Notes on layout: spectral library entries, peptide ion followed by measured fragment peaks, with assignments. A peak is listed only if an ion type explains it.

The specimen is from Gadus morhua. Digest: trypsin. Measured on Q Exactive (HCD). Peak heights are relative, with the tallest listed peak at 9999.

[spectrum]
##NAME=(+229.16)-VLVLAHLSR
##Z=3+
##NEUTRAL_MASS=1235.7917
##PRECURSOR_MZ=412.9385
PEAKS
110.072 <7216> (Imm-H)
158.093 <537> (y1-NH3)
175.119 <1972> (y1)
230.170 <9999> (tag ion)
256.651 <1688> (y4^2)
262.151 <972> (y2)
301.244 <642> (a1)
322.188 <687> (internal-LAH)
329.239 <2361> (b1)
375.235 <2169> (y3)
442.323 <4926> (b2)
512.294 <1919> (y4)
513.396 <518> (a3)
541.391 <4785> (b3)
583.331 <2055> (y5)
654.476 <1515> (b4)
696.415 <565> (y6)
725.514 <745> (b5)
Chance of being right: 99%

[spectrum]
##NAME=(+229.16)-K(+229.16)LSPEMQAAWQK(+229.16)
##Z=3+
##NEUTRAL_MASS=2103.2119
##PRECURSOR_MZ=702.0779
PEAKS
159.092 <2093> (Imm-W)
227.103 <562> (internal-PE)
230.170 <6025> (tag ion)
294.218 <583> (b1^2)
350.760 <639> (b2^2)
376.276 <7070> (y1)
394.276 <3838> (b3^2)
486.324 <527> (y2-H2O)
487.308 <1947> (y2-NH3)
504.334 <6772> (y2)
507.323 <8725> (b5^2)
572.844 <4677> (b6^2)
587.428 <1664> (b1)
636.873 <9999> (b7^2)
672.391 <5937> (b8^2)
690.414 <6259> (y3)
696.403 <1507> (prec-NH3^3)
707.910 <3481> (b9^2)
759.550 <600> (a3)
761.451 <5356> (y4)
769.534 <525> (b3-H2O)
787.544 <2046> (b3)
832.488 <4033> (y5)
943.520 <727> (y6-NH3)
960.546 <922> (y6)
985.645 <747> (a5)
1013.640 <1806> (b5)
1091.590 <707> (y7)
1116.684 <627> (a6)
1144.679 <1594> (b6)
1272.741 <790> (b7)
1317.682 <940> (y9)
1343.773 <778> (b8)
1414.811 <808> (b9)
Chance of being right: 99%

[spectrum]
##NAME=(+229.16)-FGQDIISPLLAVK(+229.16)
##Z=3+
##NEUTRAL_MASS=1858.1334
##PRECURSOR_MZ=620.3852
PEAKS
120.081 <320> (Imm-F)
157.097 <314> (internal-SP-CO)
157.134 <188> (internal-LA-CO)
183.113 <282> (internal-IS-H2O)
183.149 <2053> (internal-PL-CO)
185.092 <576> (internal-SP)
185.129 <189> (internal-LA)
201.123 <559> (internal-IS)
211.144 <1827> (internal-PL)
230.170 <1864> (tag ion)
280.166 <257> (internal-ISP-H2O)
298.176 <909> (internal-ISP)
324.228 <772> (internal-PLL)
376.275 <4743> (y1)
377.238 <569> (b1)
395.265 <428> (internal-PLLA)
411.260 <201> (internal-IISP)
434.260 <308> (b2)
475.344 <4641> (y2)
546.381 <6415> (y3)
562.318 <859> (b3)
659.465 <3137> (y4)
660.318 <164> (b4-NH3)
677.346 <9999> (b4)
762.434 <590> (a5)
772.550 <821> (y5)
790.430 <4841> (b5)
869.602 <1470> (y6)
875.517 <305> (a6)
903.514 <2141> (b6)
956.635 <565> (y7)
962.550 <240> (a7)
972.535 <2403> (b7-H2O)
990.545 <1643> (b7)
1172.683 <165> (a9)
1200.681 <573> (b9)
Chance of being right: 99%

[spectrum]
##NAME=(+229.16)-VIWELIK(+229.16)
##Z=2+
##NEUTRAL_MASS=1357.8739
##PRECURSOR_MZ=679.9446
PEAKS
159.092 <335> (Imm-W)
230.170 <9999> (tag ion)
300.170 <506> (internal-IW)
301.243 <4651> (a1)
316.129 <634> (internal-WE)
329.238 <8309> (b1)
376.275 <6253> (y1)
414.327 <947> (a2)
429.213 <1217> (internal-IWE)
442.322 <4981> (b2)
489.359 <3341> (y2)
542.297 <522> (internal-IWEL)
600.407 <675> (a3)
602.443 <3756> (y3)
628.402 <1631> (b3)
713.476 <470> (y4-H2O)
729.449 <749> (a4)
731.486 <2537> (y4)
757.444 <4315> (b4)
842.534 <335> (a5)
870.528 <3379> (b5)
917.565 <4516> (y5)
983.612 <1668> (b6)
1030.649 <3354> (y6)
Chance of being right: 99%

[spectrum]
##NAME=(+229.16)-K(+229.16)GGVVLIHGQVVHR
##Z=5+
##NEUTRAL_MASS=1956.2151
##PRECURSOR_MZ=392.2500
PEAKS
110.072 <9999> (Imm-H)
158.092 <611> (y1-NH3)
167.093 <376> (internal-HG-CO)
175.119 <4006> (y1)
186.087 <767> (internal-GQ)
195.088 <1257> (internal-HG)
230.170 <2549> (tag ion)
237.135 <374> (internal-VH)
251.150 <572> (internal-IH)
278.156 <402> (y7^3)
294.167 <578> (y2-H2O)
295.151 <857> (y2-NH3)
312.178 <4255> (y2)
323.146 <605> (internal-HGQ)
351.239 <3708> (b3^2)
394.219 <509> (y3-NH3)
400.773 <6664> (b4^2)
411.246 <1730> (y3)
416.730 <2932> (y7^2)
421.617 <917> (b8^3)
422.214 <503> (internal-HGQV)
440.624 <601> (b9^3)
450.307 <6523> (b5^2)
483.310 <960> (b10^3)
506.850 <5717> (b6^2)
510.315 <1251> (y4)
563.392 <2820> (b7^2)
638.373 <805> (y5)
678.368 <680> (y6-NH3)
695.395 <4541> (y6)
800.540 <587> (b4)
832.455 <623> (y7)
899.609 <497> (b5)
1012.692 <405> (b6)
Chance of being right: 99%

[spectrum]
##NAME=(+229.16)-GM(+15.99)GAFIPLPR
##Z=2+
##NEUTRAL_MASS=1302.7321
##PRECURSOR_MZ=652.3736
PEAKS
120.081 <745> (Imm-F)
158.092 <189> (y1-NH3)
175.119 <684> (y1)
230.170 <2063> (tag ion)
255.145 <1653> (y2-NH3)
272.171 <532> (y2)
287.191 <356> (b1)
465.282 <233> (y4-NH3)
482.308 <834> (y4)
498.286 <377> (b4-CH4SO)
562.285 <168> (b4)
620.374 <9999> (prec-CH4SO^2)
645.355 <1565> (b5-CH4SO)
709.354 <519> (b5)
742.460 <189> (y6)
758.439 <1660> (b6-CH4SO)
813.498 <253> (y7)
822.438 <514> (b6)
870.519 <1009> (y8)
953.556 <263> (y9-CH4SO)
968.576 <401> (b8-CH4SO)
Chance of being right: 99%